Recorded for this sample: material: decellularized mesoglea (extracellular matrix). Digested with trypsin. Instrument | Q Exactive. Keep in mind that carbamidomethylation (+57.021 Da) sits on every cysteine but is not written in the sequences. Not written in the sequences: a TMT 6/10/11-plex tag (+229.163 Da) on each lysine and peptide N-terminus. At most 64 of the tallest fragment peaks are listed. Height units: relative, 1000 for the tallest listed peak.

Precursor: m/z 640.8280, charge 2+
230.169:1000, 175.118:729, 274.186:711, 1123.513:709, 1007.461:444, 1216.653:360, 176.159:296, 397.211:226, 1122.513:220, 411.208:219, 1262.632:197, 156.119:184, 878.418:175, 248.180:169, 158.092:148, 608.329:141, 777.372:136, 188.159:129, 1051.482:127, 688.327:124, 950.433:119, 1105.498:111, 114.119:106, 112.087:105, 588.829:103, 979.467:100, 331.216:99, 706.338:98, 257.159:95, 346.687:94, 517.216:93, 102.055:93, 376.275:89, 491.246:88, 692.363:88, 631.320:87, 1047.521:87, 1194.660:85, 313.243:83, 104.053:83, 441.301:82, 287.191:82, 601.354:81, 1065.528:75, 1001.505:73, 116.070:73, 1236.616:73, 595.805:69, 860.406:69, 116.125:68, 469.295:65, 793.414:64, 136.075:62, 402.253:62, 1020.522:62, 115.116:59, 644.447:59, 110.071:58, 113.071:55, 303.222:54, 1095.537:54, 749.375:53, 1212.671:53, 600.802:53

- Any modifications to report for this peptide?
  Negative.

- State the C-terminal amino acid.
  Arginine, i.e. R.

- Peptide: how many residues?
  Length: 9 residues.

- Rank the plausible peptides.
  TCQSATEVR
Certainty: 0.99

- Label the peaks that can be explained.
  102.055 [imm E], 112.087 [imm R-17], 158.092 [y1-17], 175.118 [y1], 230.169 [cleaved tag], 257.159 [y2-17], 274.186 [y2], 303.222 [a1], 331.216 [b1], 491.246 [b2], 688.327 [b4-18], 706.338 [b4], 749.375 [a5], 777.372 [b5], 860.406 [b6-18], 878.418 [b6], 950.433 [y8], 979.467 [a7], 1007.461 [b7]